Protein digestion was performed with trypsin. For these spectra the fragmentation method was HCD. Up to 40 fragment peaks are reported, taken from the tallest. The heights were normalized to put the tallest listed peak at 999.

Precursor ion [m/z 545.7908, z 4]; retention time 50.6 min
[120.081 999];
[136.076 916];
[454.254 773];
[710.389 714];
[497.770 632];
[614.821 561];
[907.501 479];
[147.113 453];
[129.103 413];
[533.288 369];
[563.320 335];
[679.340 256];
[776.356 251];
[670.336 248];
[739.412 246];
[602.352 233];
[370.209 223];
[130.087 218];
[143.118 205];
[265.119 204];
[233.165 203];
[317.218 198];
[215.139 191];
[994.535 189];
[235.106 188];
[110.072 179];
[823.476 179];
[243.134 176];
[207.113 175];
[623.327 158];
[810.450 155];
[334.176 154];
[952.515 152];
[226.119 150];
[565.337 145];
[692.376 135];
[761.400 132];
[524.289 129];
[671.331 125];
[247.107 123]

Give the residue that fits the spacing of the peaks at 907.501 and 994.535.
Delta = 87.034; match: serine (S) (residue mass 87.032).

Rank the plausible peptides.
TKGYIFLEYASPAHAVDAVK
Posterior probability: 0.99

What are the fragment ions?
imm H at 110.072, imm F at 120.081, y1-H2O at 129.103, y1-NH3 at 130.087, imm Y at 136.076, y1 at 147.113, internal YA-CO at 207.113, internal LE-CO at 215.139, internal YA at 235.106, internal LE at 243.134, y3 at 317.218, internal GYI at 334.176, y7²⁺ at 370.209, y9²⁺ at 454.254, y10²⁺ at 497.770, y11-H2O²⁺ at 524.289, y11²⁺ at 533.288, b5 at 563.320, y6 at 602.352, y12²⁺ at 614.821, y13-H2O²⁺ at 670.336, y13²⁺ at 679.340, b6-H2O at 692.376, b6 at 710.389, y7 at 739.412, y8 at 810.450, b7 at 823.476, y9 at 907.501, b8 at 952.515, y10 at 994.535

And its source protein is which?
Eukaryotic translation initiation factor 3 subunit B (EIF3B, P55884), residues 229 to 248.